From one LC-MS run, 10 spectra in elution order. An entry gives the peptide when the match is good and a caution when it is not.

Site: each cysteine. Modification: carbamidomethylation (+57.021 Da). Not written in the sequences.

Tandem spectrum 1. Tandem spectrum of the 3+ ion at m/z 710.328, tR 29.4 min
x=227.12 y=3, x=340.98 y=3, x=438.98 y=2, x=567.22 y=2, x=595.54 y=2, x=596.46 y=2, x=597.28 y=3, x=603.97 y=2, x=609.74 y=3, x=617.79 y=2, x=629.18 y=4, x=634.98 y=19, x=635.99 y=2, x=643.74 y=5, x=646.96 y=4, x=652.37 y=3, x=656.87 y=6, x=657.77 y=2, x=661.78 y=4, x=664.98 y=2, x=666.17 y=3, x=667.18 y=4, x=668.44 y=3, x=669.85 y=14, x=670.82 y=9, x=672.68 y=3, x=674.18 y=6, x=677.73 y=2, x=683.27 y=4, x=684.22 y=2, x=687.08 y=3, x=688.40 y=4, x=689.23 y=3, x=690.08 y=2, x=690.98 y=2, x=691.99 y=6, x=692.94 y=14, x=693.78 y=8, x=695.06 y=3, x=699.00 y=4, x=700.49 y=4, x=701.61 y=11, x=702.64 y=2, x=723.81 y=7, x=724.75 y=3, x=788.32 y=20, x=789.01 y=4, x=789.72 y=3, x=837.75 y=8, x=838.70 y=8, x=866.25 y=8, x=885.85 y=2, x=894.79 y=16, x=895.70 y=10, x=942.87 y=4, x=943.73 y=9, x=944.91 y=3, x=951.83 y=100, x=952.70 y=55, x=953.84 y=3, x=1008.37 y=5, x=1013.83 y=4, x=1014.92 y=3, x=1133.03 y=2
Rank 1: IINGGVECGGNGPDDRVEDR (confidence 99%)
Fragment ions: 227.12 = b2; 634.98 = y12-H2O++ or y18+++; 683.27 = b7; 723.81 = y13++; 788.32 = y14++; 894.79 = y17++; 943.73 = y18-NH3++; 951.83 = y18++

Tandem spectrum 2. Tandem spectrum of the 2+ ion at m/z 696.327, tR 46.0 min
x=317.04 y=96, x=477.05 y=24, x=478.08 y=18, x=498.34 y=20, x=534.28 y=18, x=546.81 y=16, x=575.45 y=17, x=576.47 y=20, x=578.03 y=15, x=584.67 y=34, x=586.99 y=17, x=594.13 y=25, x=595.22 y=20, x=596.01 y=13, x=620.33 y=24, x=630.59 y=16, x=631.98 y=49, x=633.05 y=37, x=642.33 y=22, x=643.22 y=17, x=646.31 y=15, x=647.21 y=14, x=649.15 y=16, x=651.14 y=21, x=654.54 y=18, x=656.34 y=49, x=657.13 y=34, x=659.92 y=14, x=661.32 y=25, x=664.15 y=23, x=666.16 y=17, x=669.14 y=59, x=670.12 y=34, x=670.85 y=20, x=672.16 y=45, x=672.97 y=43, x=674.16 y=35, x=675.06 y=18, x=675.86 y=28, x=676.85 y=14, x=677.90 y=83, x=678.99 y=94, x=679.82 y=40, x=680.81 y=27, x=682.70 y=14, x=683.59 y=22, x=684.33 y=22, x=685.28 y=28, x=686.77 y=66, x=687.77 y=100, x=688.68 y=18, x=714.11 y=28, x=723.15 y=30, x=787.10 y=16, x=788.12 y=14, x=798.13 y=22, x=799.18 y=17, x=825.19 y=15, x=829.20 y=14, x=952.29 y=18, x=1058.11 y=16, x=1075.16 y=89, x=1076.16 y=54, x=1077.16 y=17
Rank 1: no peptide assigned

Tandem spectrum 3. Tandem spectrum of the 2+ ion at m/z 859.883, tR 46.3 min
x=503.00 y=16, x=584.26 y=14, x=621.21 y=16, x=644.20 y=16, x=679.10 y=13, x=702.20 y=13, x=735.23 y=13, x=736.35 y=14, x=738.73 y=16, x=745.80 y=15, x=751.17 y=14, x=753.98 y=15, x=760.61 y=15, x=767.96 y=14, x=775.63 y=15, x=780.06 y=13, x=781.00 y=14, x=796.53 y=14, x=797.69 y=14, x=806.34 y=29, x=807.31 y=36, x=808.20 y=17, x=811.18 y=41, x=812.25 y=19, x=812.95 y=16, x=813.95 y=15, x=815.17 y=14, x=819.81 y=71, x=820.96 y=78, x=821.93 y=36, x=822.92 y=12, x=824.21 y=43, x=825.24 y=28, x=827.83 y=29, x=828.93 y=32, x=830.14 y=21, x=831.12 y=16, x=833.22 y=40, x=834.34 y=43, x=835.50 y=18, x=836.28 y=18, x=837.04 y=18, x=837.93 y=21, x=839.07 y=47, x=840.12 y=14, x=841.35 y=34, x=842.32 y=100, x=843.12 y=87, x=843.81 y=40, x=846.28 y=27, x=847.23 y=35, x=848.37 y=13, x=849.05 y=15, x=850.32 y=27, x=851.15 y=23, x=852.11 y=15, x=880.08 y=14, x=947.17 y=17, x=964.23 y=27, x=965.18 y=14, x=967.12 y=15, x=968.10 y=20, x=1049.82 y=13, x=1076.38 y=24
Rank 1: no reliable match

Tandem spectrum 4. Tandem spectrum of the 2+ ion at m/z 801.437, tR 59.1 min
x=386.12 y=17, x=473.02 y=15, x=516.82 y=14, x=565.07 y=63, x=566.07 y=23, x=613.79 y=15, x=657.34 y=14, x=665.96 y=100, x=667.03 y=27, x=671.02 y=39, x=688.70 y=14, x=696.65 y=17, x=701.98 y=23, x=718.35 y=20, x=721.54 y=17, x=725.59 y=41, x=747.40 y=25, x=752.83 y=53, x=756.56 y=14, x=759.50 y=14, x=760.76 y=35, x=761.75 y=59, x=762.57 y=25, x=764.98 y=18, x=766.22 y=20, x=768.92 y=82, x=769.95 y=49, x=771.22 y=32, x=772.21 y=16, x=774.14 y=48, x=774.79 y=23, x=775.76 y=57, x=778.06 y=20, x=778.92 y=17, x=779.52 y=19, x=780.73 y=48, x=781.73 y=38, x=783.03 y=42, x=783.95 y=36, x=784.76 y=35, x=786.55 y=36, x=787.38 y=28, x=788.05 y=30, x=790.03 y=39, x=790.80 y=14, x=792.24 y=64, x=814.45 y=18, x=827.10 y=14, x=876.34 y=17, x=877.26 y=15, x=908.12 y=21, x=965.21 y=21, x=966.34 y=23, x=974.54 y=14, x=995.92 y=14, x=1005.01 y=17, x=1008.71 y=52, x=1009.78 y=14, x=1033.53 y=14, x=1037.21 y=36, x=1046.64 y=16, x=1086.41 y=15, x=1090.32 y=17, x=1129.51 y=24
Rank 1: unidentified

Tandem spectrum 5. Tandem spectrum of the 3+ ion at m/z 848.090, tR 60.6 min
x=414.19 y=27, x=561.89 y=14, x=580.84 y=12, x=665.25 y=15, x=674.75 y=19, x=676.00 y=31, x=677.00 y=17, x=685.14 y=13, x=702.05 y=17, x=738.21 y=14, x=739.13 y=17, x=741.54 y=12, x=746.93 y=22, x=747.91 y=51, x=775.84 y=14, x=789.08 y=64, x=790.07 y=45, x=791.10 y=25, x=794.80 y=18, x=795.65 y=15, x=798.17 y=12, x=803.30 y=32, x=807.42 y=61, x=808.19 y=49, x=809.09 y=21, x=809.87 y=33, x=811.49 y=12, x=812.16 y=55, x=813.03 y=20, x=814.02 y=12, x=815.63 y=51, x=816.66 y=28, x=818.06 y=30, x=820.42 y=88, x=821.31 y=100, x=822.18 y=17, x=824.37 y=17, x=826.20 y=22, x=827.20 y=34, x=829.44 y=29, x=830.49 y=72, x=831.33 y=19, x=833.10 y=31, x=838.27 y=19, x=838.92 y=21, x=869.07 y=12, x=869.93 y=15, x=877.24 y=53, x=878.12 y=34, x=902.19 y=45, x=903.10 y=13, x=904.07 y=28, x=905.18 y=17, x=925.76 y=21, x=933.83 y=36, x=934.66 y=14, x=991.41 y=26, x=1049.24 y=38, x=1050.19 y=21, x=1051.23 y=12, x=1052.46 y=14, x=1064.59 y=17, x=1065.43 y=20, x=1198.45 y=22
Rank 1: TPADVKEYPNSYQFIIDM[Oxidation]PGLK (confidence 80%); or TPADVKEYPNSYQFIIDMP[Oxidation]GLK (confidence 5%)
Too few site-determining ions to place the modification firmly.
Fragment ions (first sequence): 414.19 = y4; 676.00 = y6; 677.00 = y6 M+1; 738.21 = b13-H2O++; 746.93 = b13++; 789.08 = y7; 821.31 = b14++; 877.24 = b15++; 902.19 = y8; 903.10 = y8 M+1; 904.07 = b8; 905.18 = b8 M+1; 933.83 = b16++; 991.41 = b17++; 1049.24 = y9; 1050.19 = y9 M+1; 1064.59 = b18++; 1198.45 = b21++

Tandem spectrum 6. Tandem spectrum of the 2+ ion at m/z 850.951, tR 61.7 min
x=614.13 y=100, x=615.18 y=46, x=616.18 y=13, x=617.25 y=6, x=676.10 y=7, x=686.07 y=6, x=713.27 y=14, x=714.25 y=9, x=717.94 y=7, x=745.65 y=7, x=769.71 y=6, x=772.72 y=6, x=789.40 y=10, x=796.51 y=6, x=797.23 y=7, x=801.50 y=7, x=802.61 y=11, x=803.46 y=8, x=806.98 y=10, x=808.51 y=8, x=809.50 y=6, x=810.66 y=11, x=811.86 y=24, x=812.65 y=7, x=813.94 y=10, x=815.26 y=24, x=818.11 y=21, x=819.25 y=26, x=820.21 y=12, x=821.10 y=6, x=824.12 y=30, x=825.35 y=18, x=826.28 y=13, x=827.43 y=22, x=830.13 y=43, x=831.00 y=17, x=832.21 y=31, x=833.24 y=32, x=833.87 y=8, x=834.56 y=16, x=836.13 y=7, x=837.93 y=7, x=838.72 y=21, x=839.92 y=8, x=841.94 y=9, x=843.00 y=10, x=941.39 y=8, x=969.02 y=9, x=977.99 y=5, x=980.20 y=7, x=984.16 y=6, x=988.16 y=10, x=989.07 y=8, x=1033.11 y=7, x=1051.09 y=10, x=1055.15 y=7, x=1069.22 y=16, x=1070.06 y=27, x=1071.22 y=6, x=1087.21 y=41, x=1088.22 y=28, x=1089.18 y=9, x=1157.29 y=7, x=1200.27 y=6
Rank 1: ASTLEEEDLVPSALVK (confidence 40%)
Fragment ions: 614.13 = y6; 615.18 = y6 M+1; 713.27 = y7; 815.26 = y15++; 841.94 = p-H2O++; 941.39 = y9; 988.16 = b9; 1069.22 = b10-H2O; 1087.21 = b10; 1088.22 = b10 M+1

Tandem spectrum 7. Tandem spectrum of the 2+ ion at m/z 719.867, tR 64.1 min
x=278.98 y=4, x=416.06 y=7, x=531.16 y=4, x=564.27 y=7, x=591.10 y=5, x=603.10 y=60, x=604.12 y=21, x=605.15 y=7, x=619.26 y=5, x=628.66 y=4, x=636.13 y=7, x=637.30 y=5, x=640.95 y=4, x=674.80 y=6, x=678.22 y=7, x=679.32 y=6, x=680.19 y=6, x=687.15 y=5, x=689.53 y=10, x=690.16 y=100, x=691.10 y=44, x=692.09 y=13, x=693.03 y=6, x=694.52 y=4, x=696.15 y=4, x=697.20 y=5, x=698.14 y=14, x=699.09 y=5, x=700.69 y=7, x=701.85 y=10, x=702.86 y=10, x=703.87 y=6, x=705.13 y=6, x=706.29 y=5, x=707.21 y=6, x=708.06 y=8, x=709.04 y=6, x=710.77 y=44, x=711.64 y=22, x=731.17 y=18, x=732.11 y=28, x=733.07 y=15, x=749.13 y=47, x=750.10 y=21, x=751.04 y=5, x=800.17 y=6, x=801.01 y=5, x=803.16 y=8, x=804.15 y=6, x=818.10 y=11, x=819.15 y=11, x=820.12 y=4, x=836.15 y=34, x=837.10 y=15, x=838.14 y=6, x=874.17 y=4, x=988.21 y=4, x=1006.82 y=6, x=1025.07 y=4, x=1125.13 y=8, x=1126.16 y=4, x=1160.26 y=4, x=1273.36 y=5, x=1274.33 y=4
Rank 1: TSVYNALSPQVLM[Oxidation] (confidence 99%)
Fragment ions: 278.98 = y2; 603.10 = y5; 604.12 = y5 M+1; 636.13 = b6; 690.16 = y6; 691.10 = y6 M+1; 710.77 = p-H2O++; 731.17 = b7-H2O; 732.11 = b7-NH3; 733.07 = b7-NH3 M+1; 749.13 = b7; 750.10 = b7 M+1; 803.16 = y7; 818.10 = b8-H2O; 819.15 = b8-NH3; 820.12 = b8-NH3 M+1; 836.15 = b8; 837.10 = b8 M+1; 874.17 = y8; 988.21 = y9; 1160.26 = b11; 1273.36 = b12; 1274.33 = b12 M+1

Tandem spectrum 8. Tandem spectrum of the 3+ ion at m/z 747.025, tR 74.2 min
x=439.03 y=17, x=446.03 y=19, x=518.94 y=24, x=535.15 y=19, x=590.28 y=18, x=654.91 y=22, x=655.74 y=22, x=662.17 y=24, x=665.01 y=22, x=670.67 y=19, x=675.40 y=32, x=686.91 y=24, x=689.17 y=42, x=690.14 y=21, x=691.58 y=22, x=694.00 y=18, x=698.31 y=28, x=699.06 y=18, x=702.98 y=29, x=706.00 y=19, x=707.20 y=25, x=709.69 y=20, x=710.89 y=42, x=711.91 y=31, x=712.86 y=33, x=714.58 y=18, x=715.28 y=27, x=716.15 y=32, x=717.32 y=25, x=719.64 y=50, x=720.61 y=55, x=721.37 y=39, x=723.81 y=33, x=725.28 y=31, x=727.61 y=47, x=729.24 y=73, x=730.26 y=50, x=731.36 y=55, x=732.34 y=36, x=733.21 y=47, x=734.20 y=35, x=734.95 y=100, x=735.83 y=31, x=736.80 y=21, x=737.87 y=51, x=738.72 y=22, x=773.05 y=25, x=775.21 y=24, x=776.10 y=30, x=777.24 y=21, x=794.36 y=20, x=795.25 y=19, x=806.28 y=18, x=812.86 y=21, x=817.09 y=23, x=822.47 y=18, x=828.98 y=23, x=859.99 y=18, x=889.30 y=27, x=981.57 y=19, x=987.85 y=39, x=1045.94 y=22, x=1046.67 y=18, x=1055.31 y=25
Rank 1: FQEYNQPLDDVLSGLGEGEK via the M+1 peak (confidence 75%)
Fragment ions: 675.40 = b11++; 689.17 = y7; 690.14 = y7 M+1; 1045.94 = y19++

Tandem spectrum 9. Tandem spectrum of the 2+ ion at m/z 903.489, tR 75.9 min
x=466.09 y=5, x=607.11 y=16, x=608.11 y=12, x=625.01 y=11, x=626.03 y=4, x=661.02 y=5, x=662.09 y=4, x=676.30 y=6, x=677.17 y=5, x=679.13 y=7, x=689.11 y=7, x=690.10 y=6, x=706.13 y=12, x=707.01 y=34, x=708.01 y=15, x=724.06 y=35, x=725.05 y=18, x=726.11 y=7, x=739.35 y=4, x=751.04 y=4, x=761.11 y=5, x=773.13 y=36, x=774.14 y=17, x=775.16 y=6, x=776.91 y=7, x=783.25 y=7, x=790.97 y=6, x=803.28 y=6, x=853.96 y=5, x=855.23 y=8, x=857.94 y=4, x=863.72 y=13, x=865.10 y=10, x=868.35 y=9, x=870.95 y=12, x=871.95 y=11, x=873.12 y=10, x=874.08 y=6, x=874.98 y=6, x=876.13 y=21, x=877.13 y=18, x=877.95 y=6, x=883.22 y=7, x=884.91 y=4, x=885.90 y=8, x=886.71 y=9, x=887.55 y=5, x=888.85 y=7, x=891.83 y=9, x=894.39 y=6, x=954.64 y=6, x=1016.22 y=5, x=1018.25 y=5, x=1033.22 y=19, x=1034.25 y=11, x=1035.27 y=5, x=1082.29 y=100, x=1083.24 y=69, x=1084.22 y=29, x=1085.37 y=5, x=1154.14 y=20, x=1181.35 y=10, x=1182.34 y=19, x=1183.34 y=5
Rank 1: SLFNYVPLVPSEEIAK (confidence 45%)
Fragment ions: 607.11 = b5-H2O; 625.01 = b5; 626.03 = b5 M+1; 706.13 = b6-H2O; 707.01 = b6-NH3; 708.01 = b6-NH3 M+1; 724.06 = b6; 725.05 = b6 M+1; 773.13 = y7; 774.14 = y7 M+1; 855.23 = y8-NH3; 1016.22 = b9-NH3; 1033.22 = b9; 1034.25 = b9 M+1; 1082.29 = y10; 1083.24 = y10 M+1; 1181.35 = y11

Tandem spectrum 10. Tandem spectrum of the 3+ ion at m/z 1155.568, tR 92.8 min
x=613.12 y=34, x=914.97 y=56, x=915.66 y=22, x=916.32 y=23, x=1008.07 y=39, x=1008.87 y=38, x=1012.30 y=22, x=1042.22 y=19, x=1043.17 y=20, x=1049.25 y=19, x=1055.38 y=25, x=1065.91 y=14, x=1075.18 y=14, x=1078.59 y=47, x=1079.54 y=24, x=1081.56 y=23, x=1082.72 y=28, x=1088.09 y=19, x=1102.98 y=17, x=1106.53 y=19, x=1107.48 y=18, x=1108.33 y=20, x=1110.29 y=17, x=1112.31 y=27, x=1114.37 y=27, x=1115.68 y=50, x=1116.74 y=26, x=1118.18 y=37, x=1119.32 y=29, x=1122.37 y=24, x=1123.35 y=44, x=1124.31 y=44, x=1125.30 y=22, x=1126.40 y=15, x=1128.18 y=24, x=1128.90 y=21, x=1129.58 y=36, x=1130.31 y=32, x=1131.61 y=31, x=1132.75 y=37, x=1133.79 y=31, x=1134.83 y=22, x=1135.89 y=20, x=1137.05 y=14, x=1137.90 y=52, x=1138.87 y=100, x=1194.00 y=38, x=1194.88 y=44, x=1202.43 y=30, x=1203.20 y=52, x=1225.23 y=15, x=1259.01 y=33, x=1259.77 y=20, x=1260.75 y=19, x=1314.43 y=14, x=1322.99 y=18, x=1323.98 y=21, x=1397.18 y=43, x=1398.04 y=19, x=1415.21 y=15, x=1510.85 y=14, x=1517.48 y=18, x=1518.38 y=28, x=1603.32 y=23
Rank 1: ETAQNQM[Oxidation]QIQNFGEPFFLVIHEGETLADIK via the M+1 peak (confidence 65%); or ETAQNQM[Oxidation]QIQN[Deamidated]FGEPFFLVIHEGETLADIK (confidence 20%)
The extra dalton could be deamidation or an isotope peak.
Fragment ions (first sequence): 914.97 = y16++; 1008.07 = y18++; 1012.30 = y26+++; 1078.59 = y28+++; 1081.56 = y19++; 1112.31 = y10 or y29+++; 1138.87 = y20++; 1202.43 = y21++; 1259.01 = y22++; 1397.18 = y24++

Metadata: Digestion protease: trypsin. The peptide ions were fragmented by CID. Fragments were measured at unit resolution, so match them within 0.5 m/z.